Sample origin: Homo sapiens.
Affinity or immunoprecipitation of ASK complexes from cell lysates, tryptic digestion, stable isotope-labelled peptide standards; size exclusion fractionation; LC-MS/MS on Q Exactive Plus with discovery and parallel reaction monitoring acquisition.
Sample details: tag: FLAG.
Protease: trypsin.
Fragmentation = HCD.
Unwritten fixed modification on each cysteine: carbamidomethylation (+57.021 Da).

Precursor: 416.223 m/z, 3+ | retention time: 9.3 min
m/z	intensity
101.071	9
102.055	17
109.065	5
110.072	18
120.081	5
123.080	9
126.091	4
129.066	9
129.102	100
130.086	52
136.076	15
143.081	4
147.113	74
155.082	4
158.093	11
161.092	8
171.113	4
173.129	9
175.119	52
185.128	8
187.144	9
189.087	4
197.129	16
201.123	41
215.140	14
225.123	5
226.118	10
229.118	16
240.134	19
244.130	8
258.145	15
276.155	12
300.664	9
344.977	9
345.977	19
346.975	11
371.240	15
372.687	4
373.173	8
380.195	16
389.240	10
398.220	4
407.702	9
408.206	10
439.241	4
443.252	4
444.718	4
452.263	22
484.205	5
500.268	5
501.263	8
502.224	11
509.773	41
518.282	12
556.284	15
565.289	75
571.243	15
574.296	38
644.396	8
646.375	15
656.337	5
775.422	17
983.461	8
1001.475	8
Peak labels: 102.06 = immonium E; 129.10 = y1-H2O; 130.09 = y1-NH3; 147.11 = y1; 201.12 = a2; 229.12 = b2; 244.13 = internal-DK; 258.15 = y2-H2O; 276.16 = y2; 373.17 = internal-EDK; 389.24 = y3; 443.25 = y7-H2O++; 452.26 = y7++; 500.27 = y4-H2O; 501.26 = internal-DKEK; 509.77 = y8++; 518.28 = y4; 565.29 = y9-H2O++; 574.30 = y9++; 646.38 = y5; 775.42 = y6
Peptide call: VEDKEKELEK, firm
Chemical formula: C53H91N13O21
Calculated monoisotopic mass: 1245.6452 Da
Matched intensity: 57%
Backbone bonds with an ion: 9 of 9
Source protein: Protein PRRC2B (PRRC2B, Q5JSZ5)
Species: Homo sapiens
Measured neutral mass: 1245.647 Da